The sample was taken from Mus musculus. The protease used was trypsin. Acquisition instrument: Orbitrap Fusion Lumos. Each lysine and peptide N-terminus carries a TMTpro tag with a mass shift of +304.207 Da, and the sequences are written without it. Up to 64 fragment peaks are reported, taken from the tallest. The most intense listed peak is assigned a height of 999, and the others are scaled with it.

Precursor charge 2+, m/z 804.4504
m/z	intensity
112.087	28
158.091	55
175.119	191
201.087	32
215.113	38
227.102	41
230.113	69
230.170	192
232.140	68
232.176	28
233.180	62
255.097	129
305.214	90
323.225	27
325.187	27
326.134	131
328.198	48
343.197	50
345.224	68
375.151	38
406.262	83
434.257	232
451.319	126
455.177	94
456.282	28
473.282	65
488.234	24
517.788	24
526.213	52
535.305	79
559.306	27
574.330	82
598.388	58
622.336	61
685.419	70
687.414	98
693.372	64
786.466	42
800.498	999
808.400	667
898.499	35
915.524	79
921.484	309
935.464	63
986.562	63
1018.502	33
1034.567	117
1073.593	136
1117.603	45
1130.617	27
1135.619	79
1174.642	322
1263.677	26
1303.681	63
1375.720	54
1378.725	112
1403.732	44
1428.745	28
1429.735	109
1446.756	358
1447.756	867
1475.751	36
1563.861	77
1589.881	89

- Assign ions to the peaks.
  175.119 is y1; 232.140 is y2; 345.224 is y3; 473.282 is y4; 574.330 is y5; 687.414 is y6; 800.498 is y7; 915.524 is y8; 986.562 is y9; 1073.593 is y10; 1174.642 is y11; 434.257 is b1; 535.305 is b2; 622.336 is b3; 693.372 is b4; 808.400 is b5; 921.484 is b6; 1034.567 is b7; 1135.619 is b8; 1263.677 is b9; 158.091 is y1-NH3; 215.113 is y2-NH3; 328.198 is y3-NH3; 898.499 is y8-NH3; 1117.603 is b8-H2O; 406.262 is a1; 230.113 is internal TQ; 325.187 is internal LTQ-H2O; 343.197 is internal LTQ; 375.151 is internal TSAD; 456.282 is internal ILTQ; 112.087 is imm R-NH3; 305.214 is whole tag

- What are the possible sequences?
  ETSADILTQIGR
Posterior probability: 0.99

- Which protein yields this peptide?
  Voltage-gated monoatomic cation channel TMEM109 (Tmem109, Q3UBX0), residues 48 to 59.

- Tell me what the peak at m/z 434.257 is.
  The ion at m/z 434.257 is b1, corresponding to the first residue (E), charge 1+.